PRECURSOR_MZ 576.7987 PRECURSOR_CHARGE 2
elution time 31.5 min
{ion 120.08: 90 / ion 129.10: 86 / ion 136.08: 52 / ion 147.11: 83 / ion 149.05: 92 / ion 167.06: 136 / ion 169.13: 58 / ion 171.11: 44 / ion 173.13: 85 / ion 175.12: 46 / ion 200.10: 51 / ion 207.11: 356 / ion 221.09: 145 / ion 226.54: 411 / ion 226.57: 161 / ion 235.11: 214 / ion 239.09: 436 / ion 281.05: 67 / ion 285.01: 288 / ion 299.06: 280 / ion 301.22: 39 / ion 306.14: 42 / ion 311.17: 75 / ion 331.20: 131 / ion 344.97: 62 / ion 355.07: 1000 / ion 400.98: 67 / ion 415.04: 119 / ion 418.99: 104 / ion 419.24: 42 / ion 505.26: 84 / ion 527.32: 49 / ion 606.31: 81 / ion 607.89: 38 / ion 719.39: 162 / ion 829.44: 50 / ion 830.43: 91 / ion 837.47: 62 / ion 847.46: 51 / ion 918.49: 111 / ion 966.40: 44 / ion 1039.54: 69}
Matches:
1. SFAQLTTQEK: 0.99
Monoisotopic mass: 1151.5823 Da | Intensity explained: 26% | Bonds covered: 6 of 9
Peaks accounted for: immonium F (120.08), y1-H2O (129.10), y1 (147.11), a2 (207.11), b2 (235.11), b3 (306.14), y4 (505.26), y5 (606.31), y6 (719.39), y7-H2O (829.44), y7-NH3 (830.43), y7 (847.46), y8 (918.49)

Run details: Taxonomy: Fomitopsis pinicola. Enzyme used for proteolysis: trypsin. The spectra were recorded on Orbitrap Exploris 480.